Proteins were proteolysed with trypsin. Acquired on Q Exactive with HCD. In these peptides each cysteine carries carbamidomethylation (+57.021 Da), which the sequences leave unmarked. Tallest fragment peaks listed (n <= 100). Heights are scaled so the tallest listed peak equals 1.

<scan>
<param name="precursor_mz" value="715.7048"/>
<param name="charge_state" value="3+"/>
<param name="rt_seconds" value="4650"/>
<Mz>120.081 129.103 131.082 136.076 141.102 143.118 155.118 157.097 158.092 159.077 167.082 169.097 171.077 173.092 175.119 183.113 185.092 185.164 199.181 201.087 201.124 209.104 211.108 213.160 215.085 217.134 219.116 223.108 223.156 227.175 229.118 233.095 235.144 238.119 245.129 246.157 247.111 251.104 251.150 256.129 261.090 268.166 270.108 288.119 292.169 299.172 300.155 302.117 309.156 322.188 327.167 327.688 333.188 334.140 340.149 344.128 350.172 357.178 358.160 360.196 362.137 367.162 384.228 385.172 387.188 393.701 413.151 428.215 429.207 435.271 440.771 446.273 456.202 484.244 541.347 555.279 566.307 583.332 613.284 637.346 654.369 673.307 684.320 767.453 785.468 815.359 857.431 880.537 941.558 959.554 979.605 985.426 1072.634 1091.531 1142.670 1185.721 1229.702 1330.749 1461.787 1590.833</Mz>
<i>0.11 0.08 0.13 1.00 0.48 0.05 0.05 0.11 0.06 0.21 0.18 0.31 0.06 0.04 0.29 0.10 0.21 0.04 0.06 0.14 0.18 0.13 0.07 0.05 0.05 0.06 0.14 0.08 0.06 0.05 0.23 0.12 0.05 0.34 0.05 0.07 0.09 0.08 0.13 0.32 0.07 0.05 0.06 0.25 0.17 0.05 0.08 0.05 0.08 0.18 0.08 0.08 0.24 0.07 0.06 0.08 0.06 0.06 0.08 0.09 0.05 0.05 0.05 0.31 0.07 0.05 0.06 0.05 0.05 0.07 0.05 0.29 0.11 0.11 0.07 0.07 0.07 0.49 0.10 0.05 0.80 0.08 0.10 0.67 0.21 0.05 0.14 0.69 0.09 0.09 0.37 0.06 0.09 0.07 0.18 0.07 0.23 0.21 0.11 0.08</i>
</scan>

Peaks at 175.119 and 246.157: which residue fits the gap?
The two peaks differ by 71.038; this matches alanine (A), residue mass 71.037.

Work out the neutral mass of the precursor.
M = (m/z − 1.00728) × 3 = 2144.093 Da.

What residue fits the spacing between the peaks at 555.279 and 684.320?
Peak-to-peak difference 129.041; matches glutamate (E), residue mass 129.043.

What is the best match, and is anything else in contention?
{"APSAEVEMTSYVLLAHLSAR": 0.99}

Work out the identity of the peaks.
y_1 (175.12), y_2 (246.16), y_3 (333.19), y_4 (446.27), y_5 (583.33), y_5^2 (292.17), y_6 (654.37), y_6^2 (327.69), y_7 (767.45), y_7^2 (384.23), y_8 (880.54), y_8^2 (440.77), y_9 (979.61), y_10 (1142.67), y_11 (1229.70), y_12 (1330.75), y_13 (1461.79), y_14 (1590.83), b_2 (169.10), b_3 (256.13), b_4 (327.17), b_6 (555.28), b_7 (684.32), b_8 (815.36), y_1-NH3 (158.09), y_5-NH3 (566.31), y_6-NH3 (637.35), b_3-H2O (238.12), b_4-H2O (309.16), b_10-H2O (985.43), a_2 (141.10), a_4 (299.17), internal SA-CO (131.08), internal PS-CO (157.10), internal SA (159.08), internal PS-H2O (167.08), internal AE-CO (173.09), internal LS-H2O (183.11), internal PS (185.09), internal VL-CO (185.16), internal LL-CO (199.18), internal AE (201.09), internal LS (201.12), internal AH (209.10), internal EV-H2O (211.11), internal VL (213.16), internal MT-H2O (215.09), internal SY-CO (223.11), internal HL-CO (223.16), internal LL (227.18), internal EV (229.12), internal MT (233.10), internal SY (251.10), internal HL (251.15), internal EM (261.09), internal SAE-H2O (270.11), internal SAE (288.12), internal AEV (300.16), internal LAH (322.19), internal EVE-H2O (340.15), internal EMT-H2O (344.13), internal SYV (350.17), internal EVE (358.16), internal EMT (362.14), internal PSAE (385.17), internal SAEV (387.19), internal LLAH (435.27), internal PSAEV (484.24), internal PSAEVE (613.28), immonium Y (136.08)

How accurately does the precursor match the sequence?
Taking 715.7051 as the calculated m/z, the error equals -0.5 ppm.